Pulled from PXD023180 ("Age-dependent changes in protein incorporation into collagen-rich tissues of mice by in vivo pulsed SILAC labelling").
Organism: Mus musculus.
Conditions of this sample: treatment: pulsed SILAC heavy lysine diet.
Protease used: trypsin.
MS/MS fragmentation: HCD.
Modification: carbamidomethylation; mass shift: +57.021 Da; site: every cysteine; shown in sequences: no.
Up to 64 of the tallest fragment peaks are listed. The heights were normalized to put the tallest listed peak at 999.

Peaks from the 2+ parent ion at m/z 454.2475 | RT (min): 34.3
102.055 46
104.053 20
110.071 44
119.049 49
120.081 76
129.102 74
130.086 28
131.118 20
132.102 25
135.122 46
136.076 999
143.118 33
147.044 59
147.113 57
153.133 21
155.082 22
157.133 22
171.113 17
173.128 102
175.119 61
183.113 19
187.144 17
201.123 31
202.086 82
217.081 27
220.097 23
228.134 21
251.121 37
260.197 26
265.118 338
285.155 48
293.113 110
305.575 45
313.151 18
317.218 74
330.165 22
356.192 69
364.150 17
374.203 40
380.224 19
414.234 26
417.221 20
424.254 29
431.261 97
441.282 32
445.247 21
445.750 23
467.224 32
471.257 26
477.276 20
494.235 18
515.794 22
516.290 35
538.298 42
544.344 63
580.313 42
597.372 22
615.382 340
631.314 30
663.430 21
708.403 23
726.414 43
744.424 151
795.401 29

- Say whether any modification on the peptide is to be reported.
  None.

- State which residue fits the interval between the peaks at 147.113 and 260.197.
  Here the gap is 113.084, a match for leucine or isoleucine (L/I) with its residue mass of 113.084.

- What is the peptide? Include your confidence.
  YEALNGLK
Confidence in the match: 99%

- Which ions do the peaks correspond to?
  102.055: immonium E; 129.102: y_1-H2O; 130.086: y_1-NH3; 136.076: immonium Y; 143.118: GL-CO internal; 147.113: y_1; 171.113: GL internal; 228.134: LN internal; 260.197: y_2; 265.118: a_2; 285.155: LNG internal; 293.113: b_2; 317.218: y_3; 356.192: ALNG internal; 364.150: b_3; 414.234: y_4-NH3; 431.261: y_4; 544.344: y_5; 615.382: y_6; 726.414: y_7-H2O; 744.424: y_7

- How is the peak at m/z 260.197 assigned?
  The annotation at m/z 260.197 is y_2, which stands for the last 2 residues (LK), charge 1+.

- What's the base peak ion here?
  The signal at m/z 136.076 is annotated immonium Y: the immonium ion of tyrosine.